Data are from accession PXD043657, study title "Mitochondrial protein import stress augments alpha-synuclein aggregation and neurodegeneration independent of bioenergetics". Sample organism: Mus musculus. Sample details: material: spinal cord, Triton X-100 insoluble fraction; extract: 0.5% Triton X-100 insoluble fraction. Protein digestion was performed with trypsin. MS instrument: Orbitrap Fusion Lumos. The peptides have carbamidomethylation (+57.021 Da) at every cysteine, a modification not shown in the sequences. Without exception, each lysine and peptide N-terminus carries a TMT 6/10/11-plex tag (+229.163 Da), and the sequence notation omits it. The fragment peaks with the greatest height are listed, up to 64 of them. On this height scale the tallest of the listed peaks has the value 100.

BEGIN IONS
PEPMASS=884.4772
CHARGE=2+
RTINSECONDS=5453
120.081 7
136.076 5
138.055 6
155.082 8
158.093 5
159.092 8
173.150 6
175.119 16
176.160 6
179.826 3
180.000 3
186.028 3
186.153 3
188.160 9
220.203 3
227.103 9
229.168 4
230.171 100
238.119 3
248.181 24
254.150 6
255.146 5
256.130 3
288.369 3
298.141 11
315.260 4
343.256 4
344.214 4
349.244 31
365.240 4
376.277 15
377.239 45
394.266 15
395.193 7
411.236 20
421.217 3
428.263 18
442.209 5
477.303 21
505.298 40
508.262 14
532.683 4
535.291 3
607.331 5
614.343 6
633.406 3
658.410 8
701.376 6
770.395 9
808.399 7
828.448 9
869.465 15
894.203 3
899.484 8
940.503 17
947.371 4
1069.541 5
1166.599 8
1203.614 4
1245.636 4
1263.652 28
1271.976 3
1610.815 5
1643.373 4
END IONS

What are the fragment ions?
175.119 y1; 428.263 y4; 614.343 y5; 701.376 y6; 869.465 y8; 940.503 y9; 1069.541 y10; 1166.599 y11; 1263.652 y12; 377.239 b1; 505.298 b2; 828.448 b5; 899.484 b6; 158.093 y1-NH3; 411.236 y4-NH3; 1245.636 y12-H2O; 349.244 a1; 477.303 a2; 155.082 PG internal; 227.103 PE internal; 238.119 PAS-H2O internal; 254.150 PGV internal; 256.130 PAS internal; 298.141 PEA internal; 395.193 PPEA internal; 442.209 PASW internal; 120.081 immonium F; 159.092 immonium W; 230.171 cleaved tag

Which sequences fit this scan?
FQPPEAPASWPGVR
Certainty: 0.99